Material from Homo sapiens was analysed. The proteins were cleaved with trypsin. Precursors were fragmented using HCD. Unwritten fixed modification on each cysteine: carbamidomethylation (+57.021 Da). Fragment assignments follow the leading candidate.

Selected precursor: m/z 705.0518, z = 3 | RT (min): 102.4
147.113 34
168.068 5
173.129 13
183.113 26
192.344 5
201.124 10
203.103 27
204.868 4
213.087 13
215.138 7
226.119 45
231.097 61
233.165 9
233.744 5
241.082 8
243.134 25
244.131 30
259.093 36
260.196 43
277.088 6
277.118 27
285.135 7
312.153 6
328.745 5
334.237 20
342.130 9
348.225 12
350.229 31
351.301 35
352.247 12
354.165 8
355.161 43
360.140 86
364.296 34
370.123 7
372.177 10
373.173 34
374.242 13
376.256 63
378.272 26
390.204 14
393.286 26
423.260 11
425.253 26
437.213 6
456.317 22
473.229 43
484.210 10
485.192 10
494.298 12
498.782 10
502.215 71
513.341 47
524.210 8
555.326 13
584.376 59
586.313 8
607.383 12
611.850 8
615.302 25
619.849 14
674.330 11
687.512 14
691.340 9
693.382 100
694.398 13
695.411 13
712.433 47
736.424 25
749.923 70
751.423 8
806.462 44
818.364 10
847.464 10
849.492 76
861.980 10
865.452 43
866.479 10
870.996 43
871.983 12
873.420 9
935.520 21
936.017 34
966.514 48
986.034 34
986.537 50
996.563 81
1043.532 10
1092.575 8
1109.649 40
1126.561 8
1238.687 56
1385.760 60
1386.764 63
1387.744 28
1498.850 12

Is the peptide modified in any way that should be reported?
Yes. To report: carbamylation on the N-terminus.

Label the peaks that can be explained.
147.113 y1, 203.103 internal TE-CO, 213.087 internal TE-H2O, 215.138 internal EL-CO, 226.119 b2-H2O, 231.097 internal TE, 241.082 internal EE-H2O, 243.134 internal EL, 244.131 b2, 259.093 internal EE, 260.196 y2, 277.118 internal FE, 285.135 internal FH, 342.130 internal TEE-H2O, 354.165 internal EEL-H2O, 355.161 b3-H2O, 360.140 internal TEE, 372.177 internal EEL, 373.173 b3, 374.242 internal LLF, 390.204 internal LFE, 425.253 y8^2+, 456.317 y4, 484.210 b4-H2O, 498.782 y9^2+, 502.215 b4, 513.341 y5, 555.326 y10^2+, 584.376 y6, 615.302 b5, 619.849 y11^2+, 693.382 y12^2+, 695.411 y7-NH3, 712.433 y7, 749.923 y13^2+, 806.462 y14^2+, 849.492 y8, 861.980 y15-H2O^2+, 870.996 y15^2+, 935.520 y16^2+, 936.017 y16^2+ isotope, 986.034 y17^2+, 986.537 y17^2+ isotope, 996.563 y9, 1109.649 y10, 1238.687 y11, 1385.760 y12, 1386.764 y12 isotope, 1498.850 y13

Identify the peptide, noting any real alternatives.
1. (carb)-VTEELLFELFHQAGPVIK | 99%

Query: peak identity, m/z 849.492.
Ion: y8. m/z: 849.492. Corresponds to the last 8 residues (HQAGPVIK), charge 1+.